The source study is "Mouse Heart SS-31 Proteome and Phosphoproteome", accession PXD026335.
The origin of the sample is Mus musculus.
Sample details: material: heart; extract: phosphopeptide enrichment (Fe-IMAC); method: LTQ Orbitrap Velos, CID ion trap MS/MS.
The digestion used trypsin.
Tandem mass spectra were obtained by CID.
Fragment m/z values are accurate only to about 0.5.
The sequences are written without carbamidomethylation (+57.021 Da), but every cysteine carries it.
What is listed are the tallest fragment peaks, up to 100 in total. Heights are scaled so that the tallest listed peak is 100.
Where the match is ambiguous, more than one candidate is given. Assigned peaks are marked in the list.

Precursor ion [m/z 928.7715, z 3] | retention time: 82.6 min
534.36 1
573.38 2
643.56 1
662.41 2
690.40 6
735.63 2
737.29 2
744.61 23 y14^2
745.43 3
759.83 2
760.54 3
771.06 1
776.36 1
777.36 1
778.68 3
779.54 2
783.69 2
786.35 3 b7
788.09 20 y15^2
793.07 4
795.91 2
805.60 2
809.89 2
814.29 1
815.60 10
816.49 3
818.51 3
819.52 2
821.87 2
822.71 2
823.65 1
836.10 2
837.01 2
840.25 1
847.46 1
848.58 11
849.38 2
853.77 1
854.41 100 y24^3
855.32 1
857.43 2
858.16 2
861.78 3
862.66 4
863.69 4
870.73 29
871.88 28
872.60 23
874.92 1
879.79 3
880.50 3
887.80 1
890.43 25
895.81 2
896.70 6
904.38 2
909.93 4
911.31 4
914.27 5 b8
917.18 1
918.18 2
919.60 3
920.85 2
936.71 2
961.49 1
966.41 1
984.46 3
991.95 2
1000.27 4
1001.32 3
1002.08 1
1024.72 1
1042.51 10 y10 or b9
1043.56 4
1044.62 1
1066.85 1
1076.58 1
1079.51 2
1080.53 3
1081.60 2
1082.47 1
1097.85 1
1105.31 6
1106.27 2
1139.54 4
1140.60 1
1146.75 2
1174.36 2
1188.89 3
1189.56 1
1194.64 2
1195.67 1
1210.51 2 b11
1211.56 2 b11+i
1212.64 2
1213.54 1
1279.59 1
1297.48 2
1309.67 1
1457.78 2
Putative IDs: {"[-17.0265]-QIPSS[+79.9663]PLQQPASPNHPGDSPLPTEAR": "medium", "[-17.0265]-QIPS[+79.9663]SPLQQPASPNHPGDSPLPTEAR": "very low"}
These differ only in where the modification sits.
Taxon: Mus musculus
Observed mass: 2783.293 Da